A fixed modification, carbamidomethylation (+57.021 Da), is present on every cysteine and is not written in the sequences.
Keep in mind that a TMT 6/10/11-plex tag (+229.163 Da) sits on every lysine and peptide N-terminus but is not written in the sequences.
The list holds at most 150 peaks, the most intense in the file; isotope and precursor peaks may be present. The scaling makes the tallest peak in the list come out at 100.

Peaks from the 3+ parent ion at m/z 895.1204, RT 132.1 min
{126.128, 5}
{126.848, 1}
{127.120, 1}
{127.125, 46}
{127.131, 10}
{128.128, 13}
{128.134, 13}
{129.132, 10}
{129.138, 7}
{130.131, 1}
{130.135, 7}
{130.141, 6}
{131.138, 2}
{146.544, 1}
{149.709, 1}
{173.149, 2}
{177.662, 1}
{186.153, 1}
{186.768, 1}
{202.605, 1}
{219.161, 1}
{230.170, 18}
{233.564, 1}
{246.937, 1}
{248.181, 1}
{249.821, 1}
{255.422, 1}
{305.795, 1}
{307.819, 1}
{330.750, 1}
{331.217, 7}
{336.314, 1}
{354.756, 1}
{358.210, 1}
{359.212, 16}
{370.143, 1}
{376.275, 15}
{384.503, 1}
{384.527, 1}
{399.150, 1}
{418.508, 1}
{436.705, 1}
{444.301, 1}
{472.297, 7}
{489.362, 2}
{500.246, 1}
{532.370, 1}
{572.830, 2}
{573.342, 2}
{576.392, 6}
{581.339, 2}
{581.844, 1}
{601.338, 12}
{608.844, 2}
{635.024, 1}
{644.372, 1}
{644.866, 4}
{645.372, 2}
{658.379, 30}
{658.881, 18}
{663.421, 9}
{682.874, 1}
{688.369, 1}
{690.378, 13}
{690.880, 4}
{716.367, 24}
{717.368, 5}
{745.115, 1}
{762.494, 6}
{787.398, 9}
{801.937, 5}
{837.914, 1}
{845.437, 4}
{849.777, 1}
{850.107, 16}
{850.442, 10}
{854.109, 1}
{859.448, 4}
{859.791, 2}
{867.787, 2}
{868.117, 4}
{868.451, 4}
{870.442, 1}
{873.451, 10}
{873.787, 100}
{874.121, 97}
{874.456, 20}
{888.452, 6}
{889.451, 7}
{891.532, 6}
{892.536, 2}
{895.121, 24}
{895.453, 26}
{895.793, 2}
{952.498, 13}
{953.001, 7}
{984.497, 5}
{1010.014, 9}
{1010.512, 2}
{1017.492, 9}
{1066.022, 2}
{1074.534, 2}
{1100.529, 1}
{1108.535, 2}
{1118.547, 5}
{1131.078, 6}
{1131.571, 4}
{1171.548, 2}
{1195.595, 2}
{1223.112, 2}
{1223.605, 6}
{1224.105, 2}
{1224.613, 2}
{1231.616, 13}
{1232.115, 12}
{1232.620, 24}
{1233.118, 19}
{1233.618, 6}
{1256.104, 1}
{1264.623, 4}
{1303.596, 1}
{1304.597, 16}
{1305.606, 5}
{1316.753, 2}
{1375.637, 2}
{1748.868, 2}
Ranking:
- ELEDATETADAM[Oxidation]NREVSSLK (confidence 0.99)
Elemental formula: C105[13C]8H189N27[15N]2O43S
Explained intensity: 75%
Backbone bonds with an ion: 17 of 19
Residues whose order the peaks leave open: A9-D10, N13-R14
Ions assigned:
reporter ion 126.128
reporter ion 127.120
reporter ion 127.125
reporter ion 127.131
reporter ion 128.128
reporter ion 128.134
reporter ion 129.132
reporter ion 129.138
reporter ion 130.131
reporter ion 130.135
reporter ion 130.141
reporter ion 131.138
intact tag 230.170
a(1) 331.217
b(1) 359.212
y(1) 376.275
a(2) 444.301
b(2) 472.297
y(2) 489.362
y(8)-NH3++ 572.830
a(3) 573.342
y(3) 576.392
y(8)++ 581.339
y(8)++ isotope 581.844
b(3) 601.338
y(10)-CH4SO++ 658.379
y(10)-CH4SO++ isotope 658.881
y(4) 663.421
a(4) 688.369
y(10)++ 690.378
y(10)++ isotope 690.880
b(4) 716.367
b(4) isotope 717.368
y(5) 762.494
b(5) 787.398
b(6)-H2O 870.442
precursor-CH4SO+++ 873.787
precursor-CH4SO+++ isotope 874.121
precursor-CH4SO+++ 2nd isotope 874.456
b(6) 888.452
precursor-NH3+++ 889.451
y(6) 891.532
y(6) isotope 892.536
precursor+++ 895.121
precursor+++ isotope 895.453
precursor+++ 2nd isotope 895.793
y(16)-CH4SO++ 952.498
y(16)-CH4SO++ isotope 953.001
y(16)++ 984.497
b(7) 1017.492
b(8)-H2O 1100.529
b(8) 1118.547
b(10) 1304.597
b(10) isotope 1305.606
b(11) 1375.637

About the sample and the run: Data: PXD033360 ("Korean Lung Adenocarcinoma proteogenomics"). The origin of the sample is Homo sapiens. Conditions of this sample: material: lung tissue; clinical group: never-smoker lung adenocarcinoma without EGFR or ALK alteration; extract: tryptic peptides, high-pH reversed-phase fraction, global proteome; fraction: 10. Proteins were proteolysed with trypsin. How were the spectra acquired? On Q Exactive, using HCD.